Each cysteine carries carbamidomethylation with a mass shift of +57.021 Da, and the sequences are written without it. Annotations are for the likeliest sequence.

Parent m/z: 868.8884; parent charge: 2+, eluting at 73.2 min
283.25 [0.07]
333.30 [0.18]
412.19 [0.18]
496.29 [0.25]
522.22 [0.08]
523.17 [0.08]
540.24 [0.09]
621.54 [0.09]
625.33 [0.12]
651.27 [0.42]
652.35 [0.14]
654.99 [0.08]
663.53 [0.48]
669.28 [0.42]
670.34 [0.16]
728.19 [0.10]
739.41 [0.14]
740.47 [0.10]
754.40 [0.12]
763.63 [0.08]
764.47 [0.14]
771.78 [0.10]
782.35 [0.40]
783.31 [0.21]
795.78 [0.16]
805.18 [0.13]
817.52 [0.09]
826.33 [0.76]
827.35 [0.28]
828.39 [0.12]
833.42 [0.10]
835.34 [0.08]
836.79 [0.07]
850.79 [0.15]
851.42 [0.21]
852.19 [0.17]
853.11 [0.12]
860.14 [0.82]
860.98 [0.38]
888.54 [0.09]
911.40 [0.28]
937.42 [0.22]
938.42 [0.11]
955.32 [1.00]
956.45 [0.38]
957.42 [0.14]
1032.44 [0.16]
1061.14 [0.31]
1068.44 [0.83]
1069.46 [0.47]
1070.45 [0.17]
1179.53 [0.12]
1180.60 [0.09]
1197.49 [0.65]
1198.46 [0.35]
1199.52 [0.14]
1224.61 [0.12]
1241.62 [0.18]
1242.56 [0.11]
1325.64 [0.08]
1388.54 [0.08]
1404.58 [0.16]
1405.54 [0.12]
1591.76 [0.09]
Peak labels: 333.30 y2, 496.29 y3, 625.33 y4, 739.41 y5, 826.33 y6, 955.32 y7, 1068.44 y8, 1197.49 y9, 1325.64 y10, 663.53 y10 2+, 283.25 b3, 412.19 b4, 540.24 b5, 669.28 b6, 782.35 b7, 911.40 b8, 1241.62 b11, 1404.58 b12, 795.78 b13 2+, 937.42 y7-H2O, 1179.53 y9-H2O, 522.22 b5-H2O, 651.27 b6-H2O, 754.40 a7, 860.14 precursor-H2O 2+, 652.35 b6-H2O 13C, 670.34 b6 13C, 783.31 b7 13C, 827.35 y6 13C, 956.45 y7 13C, 1069.46 y8 13C, 1180.60 y9-H2O 13C, 1198.46 y9 13C, 1242.56 b11 13C, 1405.54 b12 13C
Possible sequences:
1. [-17.0265]-QGNEKEIESNEYWK (99%)
Modified residues: cyclisation to pyroglutamate on the N-terminus; Molecular formula: C76H109N19O28; Error: -3.9 ppm; Share of listed intensity explained: 74%; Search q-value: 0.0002; Residues whose order the peaks leave open: Q1-N3

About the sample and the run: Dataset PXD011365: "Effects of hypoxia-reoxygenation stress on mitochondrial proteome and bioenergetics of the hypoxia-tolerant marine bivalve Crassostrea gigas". The sample was taken from Magallana gigas. Conditions of this sample: material: gill mitochondria; extract: phosphoprotein-enriched mitochondrial proteins. Protease used: trypsin. Fragmentation used: CID. Fragment tolerance: 0.5 m/z.